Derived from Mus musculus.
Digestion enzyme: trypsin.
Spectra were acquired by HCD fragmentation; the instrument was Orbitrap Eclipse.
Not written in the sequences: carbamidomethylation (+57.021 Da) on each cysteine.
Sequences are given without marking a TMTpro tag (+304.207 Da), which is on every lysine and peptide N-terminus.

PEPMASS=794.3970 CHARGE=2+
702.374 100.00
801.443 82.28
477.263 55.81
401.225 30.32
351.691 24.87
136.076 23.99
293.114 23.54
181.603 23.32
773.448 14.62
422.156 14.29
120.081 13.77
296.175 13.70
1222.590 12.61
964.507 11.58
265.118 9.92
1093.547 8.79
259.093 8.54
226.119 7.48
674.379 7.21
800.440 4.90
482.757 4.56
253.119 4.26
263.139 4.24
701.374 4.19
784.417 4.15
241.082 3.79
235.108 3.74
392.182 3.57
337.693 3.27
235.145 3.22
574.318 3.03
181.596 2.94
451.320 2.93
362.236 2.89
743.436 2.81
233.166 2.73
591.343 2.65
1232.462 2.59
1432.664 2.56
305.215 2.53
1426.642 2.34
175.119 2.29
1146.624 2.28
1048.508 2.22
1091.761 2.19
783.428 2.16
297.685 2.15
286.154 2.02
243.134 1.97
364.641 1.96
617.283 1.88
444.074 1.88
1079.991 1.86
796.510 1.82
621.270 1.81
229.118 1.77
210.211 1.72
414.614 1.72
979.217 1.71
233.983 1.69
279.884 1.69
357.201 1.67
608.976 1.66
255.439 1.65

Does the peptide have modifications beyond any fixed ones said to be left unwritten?
Modifications to report: none.

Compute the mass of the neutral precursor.
The neutral mass is 1586.779 Da, from (m/z − 1.00728) × 2.

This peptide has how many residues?
11 amino acid residues.

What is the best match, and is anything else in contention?
#1 GDPQVYEELFS, probability 0.99

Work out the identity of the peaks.
120.081 imm F | 136.076 imm Y | 226.119 internal PQ | 235.108 y2-H2O | 235.145 internal VY-CO | 241.082 internal EE-H2O | 243.134 internal EL | 253.119 y2 | 259.093 internal EE | 263.139 internal VY | 265.118 internal YE-CO | 293.114 internal YE | 305.215 intact tag | 362.236 b1 | 392.182 internal VYE | 422.156 internal YEE | 477.263 b2 | 574.318 b3 | 674.379 a4 | 702.374 b4 | 773.448 a5 | 783.428 b5-H2O | 784.417 b5-NH3 | 801.443 b5 | 964.507 b6 | 1093.547 b7 | 1222.590 b8

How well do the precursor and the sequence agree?
Error in ppm: +0.3 (calculated m/z 794.3967).